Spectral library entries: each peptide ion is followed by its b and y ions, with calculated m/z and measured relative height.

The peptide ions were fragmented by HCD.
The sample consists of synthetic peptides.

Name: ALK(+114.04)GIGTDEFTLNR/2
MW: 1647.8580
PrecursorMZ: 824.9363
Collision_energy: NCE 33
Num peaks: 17
175.119 8 y1
185.128 3 b2
289.162 6 y2
402.246 6 y3
427.266 44 b3
484.288 9 b4
503.294 7 y4
597.372 7 b5
650.362 11 y5
732.876 13 y12 2+
779.405 24 y6
894.432 13 y7
995.479 14 y8
1052.501 91 y9
1165.585 26 y10
1222.606 100 y11
1464.744 6 y12

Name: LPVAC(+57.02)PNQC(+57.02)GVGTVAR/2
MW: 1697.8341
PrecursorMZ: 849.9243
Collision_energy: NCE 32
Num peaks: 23
175.119 21 y1
211.144 37 b2
246.156 6 y2
310.213 18 b3
345.224 7 y3
381.250 19 b4
503.294 13 y5
541.280 14 b5
579.788 23 y11 2+
602.362 4 y6
659.383 11 y7
659.803 9 y12 2+
695.322 2 y13 2+
793.382 22 y15 2+
819.414 18 y8
880.435 3 b8
947.473 10 y9
1061.516 8 y10
1158.568 100 y11
1318.599 35 y12
1389.636 30 y13
1488.705 12 y14
1585.757 2 y15

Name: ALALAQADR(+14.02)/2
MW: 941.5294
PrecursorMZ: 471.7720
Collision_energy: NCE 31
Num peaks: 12
185.128 83 b2
189.135 23 y1
256.166 59 b3
287.651 4 y5 2+
304.162 4 y2
344.193 3 y6 2+
369.250 6 b4
375.199 18 y3
503.257 39 y4
574.294 100 y5
687.378 53 y6
758.416 96 y7

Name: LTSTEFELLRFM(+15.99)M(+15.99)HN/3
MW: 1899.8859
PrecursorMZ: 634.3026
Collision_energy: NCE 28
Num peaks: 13
133.061 6 y1
215.139 26 b2
270.120 3 y2
417.155 1 y3
490.726 2 y7 2+
547.268 4 y8 2+
611.789 5 y9 2+
685.323 18 y10 2+
749.844 11 y11 2+
800.368 19 y12 2+
843.884 100 y13 2+
894.408 39 y14 2+
1093.528 1 y8

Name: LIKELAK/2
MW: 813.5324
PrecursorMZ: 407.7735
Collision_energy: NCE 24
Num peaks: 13
147.113 15 y1
218.150 6 y2
227.175 28 b2
294.689 12 y5 2+
331.234 7 y3
351.231 19 y6 2+
355.270 1 b3
460.277 17 y4
484.313 4 b4
588.372 100 y5
597.397 2 b5
668.434 5 b6
701.456 20 y6

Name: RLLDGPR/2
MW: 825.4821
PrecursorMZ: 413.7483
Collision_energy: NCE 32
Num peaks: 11
175.119 17 y1
270.192 2 b2
272.172 2 y2
329.193 100 y3
383.277 5 b3
444.220 3 y4
498.303 71 b4
555.325 15 b5
557.304 8 y5
652.378 3 b6
670.388 12 y6

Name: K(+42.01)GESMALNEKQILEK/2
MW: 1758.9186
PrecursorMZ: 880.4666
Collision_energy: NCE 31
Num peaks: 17
147.113 37 y1
228.134 83 b2
276.155 49 y2
357.177 100 b3
389.239 71 y3
444.209 15 b4
502.324 17 y4
629.808 14 b11 2+
646.286 19 b6
758.477 15 y6
887.520 17 y7
1001.563 59 y8
1114.647 63 y9
1185.684 62 y10
1316.724 43 y11
1371.694 44 b12
1403.756 66 y12